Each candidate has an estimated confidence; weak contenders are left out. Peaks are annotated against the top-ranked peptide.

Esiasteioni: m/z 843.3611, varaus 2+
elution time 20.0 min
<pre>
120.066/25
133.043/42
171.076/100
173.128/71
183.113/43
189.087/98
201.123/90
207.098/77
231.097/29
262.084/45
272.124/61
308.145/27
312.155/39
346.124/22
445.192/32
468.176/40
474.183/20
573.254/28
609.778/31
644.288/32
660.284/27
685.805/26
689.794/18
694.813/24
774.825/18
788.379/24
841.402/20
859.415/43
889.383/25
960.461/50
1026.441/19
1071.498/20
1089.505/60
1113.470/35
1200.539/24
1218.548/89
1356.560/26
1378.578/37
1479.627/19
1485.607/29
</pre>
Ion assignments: 120.066 [y1], 133.043 [Imm-C(cam)], 173.128 [a2], 183.113 [b2-H2O], 189.087 [y2-H2O], 201.123 [b2], 207.098 [y2], 231.097 [TE internal], 262.084 [C[Carbamidomethyl]T internal], 308.145 [y3], 312.155 [b3-H2O], 346.124 [TED internal], 445.192 [b4], 468.176 [y4], 474.183 [TEDQ internal], 573.254 [b5], 609.778 [b11++], 660.284 [b6], 689.794 [b12++], 774.825 [b14-H2O++], 788.379 [b7], 841.402 [b8-H2O], 859.415 [b8], 960.461 [b9], 1026.441 [y9], 1071.498 [b10-H2O], 1089.505 [b10], 1113.470 [y10], 1200.539 [b11-H2O], 1218.548 [b11], 1356.560 [y12], 1378.578 [b12], 1479.627 [b13], 1485.607 [y13]
Assignment: VTEDQSKATEEC[Carbamidomethyl]TST [near certain, 99%]
PTMs: carbamidomethylation on C12
Formula: C65H108N18O32S
Monoisotopic mass: 1684.7098 Da
Precursor mass error: -1.3 ppm
Observed mass: 1684.708 Da
Peptide ends: one end was not made by the enzyme
Order not fixed by the main ion series: V1-T2

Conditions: The sample comes from Homo sapiens. Experimental condition: strain: HEK 293T; extract: chymotrypsin digest. Proteins were proteolysed with chymotrypsin. Fragmentation was carried out by HCD, with Q Exactive as the instrument.